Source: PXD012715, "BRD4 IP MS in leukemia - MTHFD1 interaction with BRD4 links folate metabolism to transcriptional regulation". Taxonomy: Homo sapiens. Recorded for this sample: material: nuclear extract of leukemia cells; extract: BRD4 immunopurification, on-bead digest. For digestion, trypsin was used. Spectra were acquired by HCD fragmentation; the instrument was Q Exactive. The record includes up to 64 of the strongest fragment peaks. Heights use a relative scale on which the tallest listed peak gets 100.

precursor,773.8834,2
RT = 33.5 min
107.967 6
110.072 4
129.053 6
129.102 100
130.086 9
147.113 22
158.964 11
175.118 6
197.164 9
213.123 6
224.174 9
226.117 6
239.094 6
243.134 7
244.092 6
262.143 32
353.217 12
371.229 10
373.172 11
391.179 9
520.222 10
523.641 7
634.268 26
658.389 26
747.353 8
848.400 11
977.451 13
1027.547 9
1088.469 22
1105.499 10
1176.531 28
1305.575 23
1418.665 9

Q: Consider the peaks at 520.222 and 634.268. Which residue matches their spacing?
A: For a gap of 114.046, the match is asparagine (N), with residue mass 114.043.

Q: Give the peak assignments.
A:
y1 147.113
y2 262.143
y3 391.179
y4 520.222
y5 634.268
y6 747.353
y7 848.400
y8 977.451
y9 1105.499
y10 1176.531
y11 1305.575
y12 1418.665
b3 371.229
b9 1027.547
y1-H2O 129.102
y1-NH3 130.086
y3-H2O 373.172
y9-NH3 1088.469
b2-H2O 224.174
b3-H2O 353.217
internal-LE 243.134
internal-NE 244.092

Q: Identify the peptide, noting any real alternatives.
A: KLEAQETLNEEDK, probability 99%

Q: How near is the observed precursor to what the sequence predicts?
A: The calculated m/z equals 773.8834; accordingly, the error equals 0.0 ppm.